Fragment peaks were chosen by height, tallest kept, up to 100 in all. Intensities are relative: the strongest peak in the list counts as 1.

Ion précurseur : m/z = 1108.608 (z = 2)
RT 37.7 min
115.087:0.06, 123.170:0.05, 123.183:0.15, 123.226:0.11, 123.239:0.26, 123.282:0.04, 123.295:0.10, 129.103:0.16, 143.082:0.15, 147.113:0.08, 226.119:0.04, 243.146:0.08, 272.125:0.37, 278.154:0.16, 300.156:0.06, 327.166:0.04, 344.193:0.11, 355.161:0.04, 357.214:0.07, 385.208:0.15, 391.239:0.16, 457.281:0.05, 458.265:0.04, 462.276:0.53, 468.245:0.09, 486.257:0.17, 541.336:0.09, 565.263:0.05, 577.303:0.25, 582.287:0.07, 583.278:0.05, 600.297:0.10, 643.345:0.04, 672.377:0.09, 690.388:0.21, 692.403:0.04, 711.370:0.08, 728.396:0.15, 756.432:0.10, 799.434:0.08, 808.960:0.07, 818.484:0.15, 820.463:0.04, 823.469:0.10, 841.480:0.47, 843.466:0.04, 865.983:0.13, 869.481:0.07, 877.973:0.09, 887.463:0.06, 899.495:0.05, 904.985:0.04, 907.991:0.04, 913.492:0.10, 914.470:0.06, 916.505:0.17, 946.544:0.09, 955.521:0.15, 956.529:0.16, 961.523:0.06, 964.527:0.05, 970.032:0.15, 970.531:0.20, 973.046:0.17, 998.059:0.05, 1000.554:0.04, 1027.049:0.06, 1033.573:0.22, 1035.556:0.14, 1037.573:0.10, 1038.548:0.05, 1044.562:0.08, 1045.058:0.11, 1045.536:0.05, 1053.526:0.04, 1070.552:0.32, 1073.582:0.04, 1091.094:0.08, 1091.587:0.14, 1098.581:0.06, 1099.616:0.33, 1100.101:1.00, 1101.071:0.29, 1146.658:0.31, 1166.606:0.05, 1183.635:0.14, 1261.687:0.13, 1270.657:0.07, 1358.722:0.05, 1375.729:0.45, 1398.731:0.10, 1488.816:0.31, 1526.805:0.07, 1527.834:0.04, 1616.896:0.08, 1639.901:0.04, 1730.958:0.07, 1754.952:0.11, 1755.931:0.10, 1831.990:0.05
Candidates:
#1 AAELTNKINDLSQKLDALMK - 99%
Molecular formula: C95H166N26O32S
Monoisotopic mass: 2215.1882 Da
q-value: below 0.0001
Observed mass: 2215.201 Da
Identified fragments: 115.087 [a2+]; 129.103 [y1-H2O+]; 143.082 [b2+]; 147.113 [y1+]; 243.146 [internal NK]; 272.125 [b3+]; 278.154 [y2+]; 300.156 [internal LDA]; 344.193 [internal TNK]; 357.214 [a4+]; 385.208 [b4+]; 391.239 [y3+]; 457.281 [internal LTNK]; 458.265 [a5+]; 462.276 [y4+]; 468.245 [b5-H2O+]; 486.257 [b5+]; 577.303 [y5+]; 582.287 [b6-H2O+]; 583.278 [b6-NH3+]; 600.297 [b6+]; 672.377 [y6-H2O+]; 690.388 [y6+]; 711.370 [b7-NH3+]; 728.396 [b7+]; 808.960 [y14++]; 818.484 [y7+]; 820.463 [b15++]; 823.469 [b8-H2O+]; 841.480 [b8+]; 865.983 [y15++]; 877.973 [b16++]; 904.985 [b17-NH3++]; 907.991 [y16-NH3++]; 913.492 [b17++]; 916.505 [y16++]; 946.544 [y8+]; 955.521 [b9+]; 956.529 [b9+ isotope]; 961.523 [b18-NH3++]; 964.527 [y17-NH3++]; 970.032 [b18++]; 970.531 [b18++ isotope]; 973.046 [y17++]; 1027.049 [b19-NH3++]; 1033.573 [y9+]; 1035.556 [b19++]; 1037.573 [y18++]; 1053.526 [b10-NH3+]; 1070.552 [b10+]; 1100.101 [parent-NH3++]; 1146.658 [y10+]; 1166.606 [b11-NH3+]; 1183.635 [b11+]; 1261.687 [y11+]; 1270.657 [b12+]; 1375.729 [y12+]; 1398.731 [b13+]; 1488.816 [y13+]; 1526.805 [b14+]; 1616.896 [y14+]; 1639.901 [b15+]; 1730.958 [y15+]; 1754.952 [b16+]; 1831.990 [y16+]

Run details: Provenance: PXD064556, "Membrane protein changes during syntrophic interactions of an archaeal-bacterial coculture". Organisms in this study: Nitratidesulfovibrio vulgaris str. Hildenborough and Methanococcus maripaludis S2. The sample: treatment: monoculture; material: whole cells; medium: CCMA medium, anaerobic, 37 °C; time: stationary phase. Proteolytic enzyme: trypsin. Spectra were acquired by HCD fragmentation; the instrument was Orbitrap Exploris 480.